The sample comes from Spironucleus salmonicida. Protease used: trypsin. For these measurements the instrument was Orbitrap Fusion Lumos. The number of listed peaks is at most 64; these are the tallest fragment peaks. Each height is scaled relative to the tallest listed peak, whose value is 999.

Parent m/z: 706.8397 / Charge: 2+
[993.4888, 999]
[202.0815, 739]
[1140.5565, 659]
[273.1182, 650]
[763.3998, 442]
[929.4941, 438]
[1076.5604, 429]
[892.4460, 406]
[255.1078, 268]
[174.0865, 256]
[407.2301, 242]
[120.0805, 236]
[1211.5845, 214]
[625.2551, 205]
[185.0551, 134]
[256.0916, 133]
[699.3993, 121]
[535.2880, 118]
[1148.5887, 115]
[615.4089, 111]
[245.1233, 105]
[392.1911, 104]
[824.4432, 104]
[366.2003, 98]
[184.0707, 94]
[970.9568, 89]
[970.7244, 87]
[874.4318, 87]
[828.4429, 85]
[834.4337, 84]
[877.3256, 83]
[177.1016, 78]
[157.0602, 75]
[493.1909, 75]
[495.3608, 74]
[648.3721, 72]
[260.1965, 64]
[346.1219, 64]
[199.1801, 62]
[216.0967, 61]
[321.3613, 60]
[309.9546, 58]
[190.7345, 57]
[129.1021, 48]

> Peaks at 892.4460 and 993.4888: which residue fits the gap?
Taking the difference yields 101.0428, in agreement with threonine (T), residue mass 101.0477.

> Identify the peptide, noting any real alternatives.
NSAFTEDIQM(+15.99)LK (confidence 0.99)

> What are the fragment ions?
120.08 = imm F, 129.10 = y1-H2O, 174.09 = a2, 184.07 = b2-H2O, 185.06 = b2-NH3, 202.08 = b2, 245.12 = a3, 255.11 = b3-H2O, 256.09 = b3-NH3, 260.20 = y2, 273.12 = b3, 346.12 = internal-TED, 407.23 = y3, 493.19 = internal-FTED, 535.29 = y4, 648.37 = y5, 699.40 = y6-CH4SO, 763.40 = y6, 828.44 = y7-CH4SO, 874.43 = y7-H2O, 892.45 = y7, 929.49 = y8-CH4SO, 993.49 = y8, 1076.56 = y9-CH4SO, 1140.56 = y9, 1211.58 = y10

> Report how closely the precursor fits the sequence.
The computed m/z is 706.8399; the error is therefore -0.3 ppm.